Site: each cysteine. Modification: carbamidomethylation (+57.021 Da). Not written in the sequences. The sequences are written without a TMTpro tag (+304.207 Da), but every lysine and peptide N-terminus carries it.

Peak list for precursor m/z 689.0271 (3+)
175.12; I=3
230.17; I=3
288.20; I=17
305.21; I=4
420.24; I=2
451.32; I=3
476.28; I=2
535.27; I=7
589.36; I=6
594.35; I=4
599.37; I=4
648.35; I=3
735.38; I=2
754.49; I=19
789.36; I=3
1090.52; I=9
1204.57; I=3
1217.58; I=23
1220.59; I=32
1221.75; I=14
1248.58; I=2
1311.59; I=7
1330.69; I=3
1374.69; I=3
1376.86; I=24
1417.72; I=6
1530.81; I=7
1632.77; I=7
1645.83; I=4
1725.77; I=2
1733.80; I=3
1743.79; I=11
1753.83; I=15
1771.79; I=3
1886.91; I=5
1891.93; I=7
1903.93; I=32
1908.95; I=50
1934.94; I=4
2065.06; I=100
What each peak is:
mz,ion
451.32,y1+ +K
754.49,y3+ +FR
1330.69,y9+
1417.72,y10+ +S
1530.81,y11+ +I
1645.83,y12+ +D
420.24,b1+ +D
535.27,b2+ +D
648.35,b3+ +I
735.38,b4+ +S
1311.59,b10+
2065.06,parent+
305.21,cleaved tag
Candidates, best first:
  DDISSETSGDFRK (0.90)
Precursor error: -1.3 ppm
Intensity explained: 36%
Observed mass: 2064.059 Da
Residues the ladder does not order: S5-D10, F11-R12

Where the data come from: The material is from Rattus norvegicus. Experimental condition: material: hippocampus; time: young adult (8 weeks old at start); tmt mix: ethanol gavage and water gavage rats; fraction: 14. Digestion: trypsin. The measurements were made on Q Exactive HF.